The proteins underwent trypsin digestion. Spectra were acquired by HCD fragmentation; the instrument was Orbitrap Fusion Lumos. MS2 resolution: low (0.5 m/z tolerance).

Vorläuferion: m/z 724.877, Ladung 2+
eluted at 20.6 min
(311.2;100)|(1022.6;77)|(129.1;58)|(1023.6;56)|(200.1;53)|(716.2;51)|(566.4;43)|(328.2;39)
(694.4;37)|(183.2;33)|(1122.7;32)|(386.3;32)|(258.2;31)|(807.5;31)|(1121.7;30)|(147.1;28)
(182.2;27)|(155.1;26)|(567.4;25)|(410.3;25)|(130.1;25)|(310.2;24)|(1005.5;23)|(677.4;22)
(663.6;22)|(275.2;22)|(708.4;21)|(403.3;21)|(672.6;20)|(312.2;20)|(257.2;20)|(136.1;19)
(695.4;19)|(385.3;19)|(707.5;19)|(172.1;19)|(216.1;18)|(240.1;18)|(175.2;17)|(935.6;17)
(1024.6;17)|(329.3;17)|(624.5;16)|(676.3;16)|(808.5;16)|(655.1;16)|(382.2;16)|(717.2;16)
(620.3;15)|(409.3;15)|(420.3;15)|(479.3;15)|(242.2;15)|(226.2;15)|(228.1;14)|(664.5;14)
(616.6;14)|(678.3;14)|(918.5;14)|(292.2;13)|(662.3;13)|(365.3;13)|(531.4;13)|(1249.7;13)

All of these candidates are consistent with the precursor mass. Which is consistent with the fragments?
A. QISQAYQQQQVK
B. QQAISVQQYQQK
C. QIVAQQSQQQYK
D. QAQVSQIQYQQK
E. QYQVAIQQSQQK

The answer is D. b and y ions matched: 3 for A, 8 for B, 5 for C, 12 for D and 5 for E.

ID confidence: firm
Peaks accounted for: y1 = 147.1, y2 = 275.2, y3 = 403.3, y4 = 566.4, y5 = 694.4, y6 = 807.5, y7 = 935.6, y8 = 1022.6, y9 = 1121.7, y10 = 1249.7, b2 = 200.1, b3 = 328.2, y1-H2O = 129.1, y2-H2O = 257.2, y2-NH3 = 258.2, y3-H2O = 385.3, y3-NH3 = 386.3, y5-H2O = 676.3, y5-NH3 = 677.4, y7-NH3 = 918.5, b2-H2O = 182.2, b2-NH3 = 183.2, b3-H2O = 310.2, b3-NH3 = 311.2, b4-H2O = 409.3, b4-NH3 = 410.3, a2 = 172.1, precursor-H2O++ = 716.2, immonium Y = 136.1, y5 M+1 = 695.4, y6 M+1 = 808.5, y8 M+1 = 1023.6